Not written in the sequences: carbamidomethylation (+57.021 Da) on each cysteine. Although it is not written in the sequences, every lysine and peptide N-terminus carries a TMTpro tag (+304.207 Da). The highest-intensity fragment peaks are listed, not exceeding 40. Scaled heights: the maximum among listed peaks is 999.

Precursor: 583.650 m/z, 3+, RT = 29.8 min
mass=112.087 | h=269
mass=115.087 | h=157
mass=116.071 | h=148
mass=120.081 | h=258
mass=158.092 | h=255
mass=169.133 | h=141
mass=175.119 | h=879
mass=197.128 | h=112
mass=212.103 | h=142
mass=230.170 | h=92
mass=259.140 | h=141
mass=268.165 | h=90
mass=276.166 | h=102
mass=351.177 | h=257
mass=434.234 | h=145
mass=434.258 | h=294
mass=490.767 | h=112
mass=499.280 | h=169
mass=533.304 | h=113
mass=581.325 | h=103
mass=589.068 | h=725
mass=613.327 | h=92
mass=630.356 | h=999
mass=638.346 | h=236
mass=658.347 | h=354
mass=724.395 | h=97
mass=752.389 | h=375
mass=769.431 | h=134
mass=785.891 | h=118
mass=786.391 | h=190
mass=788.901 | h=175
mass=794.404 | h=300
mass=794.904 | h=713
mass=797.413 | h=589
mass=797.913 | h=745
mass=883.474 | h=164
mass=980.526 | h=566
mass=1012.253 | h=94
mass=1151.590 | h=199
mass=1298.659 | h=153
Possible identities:
1) EFGNPNRPVASTR | 99%
Modified residues: only the fixed ones | Formula: C69[13C]7H122N22[15N]2O23 | Intensity explained: 56% | Bonds covered: 9 of 12 | Source protein: 18S rRNA aminocarboxypropyltransferase (TSR3, Q9UJK0) | Location: 244-256 | Species: Homo sapiens | Neutral mass: 1747.928 Da
Peak identities:
mz,ion
112.087,immonium R-NH3
120.081,immonium F
158.092,y1-NH3
169.133,int. PV-CO
175.119,y1
197.128,int. PV
212.103,int. NP
259.140,y2-NH3
268.165,int. PVA
276.166,y2
434.234,y4
434.258,b1
490.767,y9-NH3++
499.280,y9++
533.304,y5
581.325,b2
613.327,y6-NH3
630.356,y6
638.346,b3
724.395,a4
752.389,b4
769.431,y7-NH3
883.474,y8-NH3
980.526,y9-NH3
1151.590,y11-NH3

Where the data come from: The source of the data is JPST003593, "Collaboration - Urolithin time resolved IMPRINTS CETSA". Source organism: Homo sapiens. Recorded for this sample: strain: HEK293; material: cells; fraction: 8. Proteins were digested with trypsin. Fragmentation was carried out by HCD, with Q Exactive as the instrument.